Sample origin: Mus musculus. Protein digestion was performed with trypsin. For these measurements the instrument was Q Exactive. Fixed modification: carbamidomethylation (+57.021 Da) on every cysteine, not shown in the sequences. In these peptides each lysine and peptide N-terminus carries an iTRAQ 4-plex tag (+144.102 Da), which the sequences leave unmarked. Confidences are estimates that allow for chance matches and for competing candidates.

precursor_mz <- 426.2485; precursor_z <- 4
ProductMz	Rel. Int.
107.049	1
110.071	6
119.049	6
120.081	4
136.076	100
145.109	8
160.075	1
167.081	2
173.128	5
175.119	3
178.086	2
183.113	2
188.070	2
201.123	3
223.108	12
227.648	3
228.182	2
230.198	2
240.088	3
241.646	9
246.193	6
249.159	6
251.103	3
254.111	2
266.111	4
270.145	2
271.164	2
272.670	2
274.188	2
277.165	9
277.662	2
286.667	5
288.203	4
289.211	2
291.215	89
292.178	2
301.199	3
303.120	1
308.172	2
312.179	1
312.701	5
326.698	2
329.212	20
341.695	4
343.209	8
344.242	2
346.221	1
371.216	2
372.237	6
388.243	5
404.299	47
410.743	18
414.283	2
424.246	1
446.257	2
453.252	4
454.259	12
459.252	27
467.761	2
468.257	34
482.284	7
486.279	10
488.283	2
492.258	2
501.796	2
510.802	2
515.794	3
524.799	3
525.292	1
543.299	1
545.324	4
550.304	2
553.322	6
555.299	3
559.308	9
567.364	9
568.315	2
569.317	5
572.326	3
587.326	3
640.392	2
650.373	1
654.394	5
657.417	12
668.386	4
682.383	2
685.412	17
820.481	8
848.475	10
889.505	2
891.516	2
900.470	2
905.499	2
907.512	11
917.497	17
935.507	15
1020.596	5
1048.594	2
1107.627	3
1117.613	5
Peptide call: SRPSLYSLSYIK
Confidence in the match: very strong, 99%
PTMs: only the fixed ones
Theoretical neutral mass: 1700.9705 Da
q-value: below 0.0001
From protein: Ornithine decarboxylase antizyme 3 (Oaz3, Q9R109)
Protein positions: 6-17
Organism: Mus musculus
Precursor neutral mass: 1700.965 Da
Order not shown by the fragments: S1-R2, P3-S4
Matched peaks: 291.22 y1, 404.30 y2, 567.36 y3, 654.39 y4, 388.24 b2, 572.33 b4, 286.67 b4^2+, 685.41 b5, 343.21 b5^2+, 848.48 b6, 935.51 b7, 468.26 b7^2+, 1048.59 b8, 524.80 b8^2+, 568.32 b9^2+, 274.19 y1-NH3, 371.22 b2-NH3, 555.30 b4-NH3, 277.66 b4-H2O^2+, 668.39 b5-NH3, 917.50 b7-H2O, 459.25 b7-H2O^2+, 515.79 b8-H2O^2+, 1117.61 b9-H2O, 559.31 b9-H2O^2+, 657.42 a5, 820.48 a6, 907.51 a7, 1020.60 a8, 173.13 internal-SL-CO, 183.11 internal-SL-H2O, 201.12 internal-SL, 223.11 internal-YS-CO, 251.10 internal-YS, 136.08 immonium Y, 145.11 intact tag